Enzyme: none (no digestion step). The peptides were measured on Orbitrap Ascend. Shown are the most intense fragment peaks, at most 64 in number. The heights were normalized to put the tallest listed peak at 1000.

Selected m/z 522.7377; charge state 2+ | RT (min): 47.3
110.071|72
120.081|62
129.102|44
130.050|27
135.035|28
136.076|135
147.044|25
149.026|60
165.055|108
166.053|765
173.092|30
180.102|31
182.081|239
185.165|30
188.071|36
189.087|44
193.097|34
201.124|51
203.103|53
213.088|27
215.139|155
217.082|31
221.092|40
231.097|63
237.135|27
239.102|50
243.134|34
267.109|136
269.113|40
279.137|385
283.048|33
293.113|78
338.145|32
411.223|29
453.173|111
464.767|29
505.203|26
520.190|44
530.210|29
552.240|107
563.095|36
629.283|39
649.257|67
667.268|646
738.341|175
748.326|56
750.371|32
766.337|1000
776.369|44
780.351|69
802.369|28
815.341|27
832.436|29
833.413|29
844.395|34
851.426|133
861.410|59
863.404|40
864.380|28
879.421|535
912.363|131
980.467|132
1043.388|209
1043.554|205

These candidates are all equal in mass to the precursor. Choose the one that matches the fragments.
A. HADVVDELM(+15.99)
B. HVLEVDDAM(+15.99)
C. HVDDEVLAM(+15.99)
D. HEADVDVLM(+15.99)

Pick D, HEADVDVLM(+15.99).

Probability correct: 99%
Peak assignments: 110.071: immonium H; 166.053: y1; 215.139: y2-CH4SO; 267.109: b2; 279.137: y2; 338.145: b3; 453.173: b4; 552.240: b5; 649.257: b6-H2O; 667.268: b6; 738.341: a7; 748.326: b7-H2O; 766.337: b7; 851.426: a8; 861.410: b8-H2O; 879.421: b8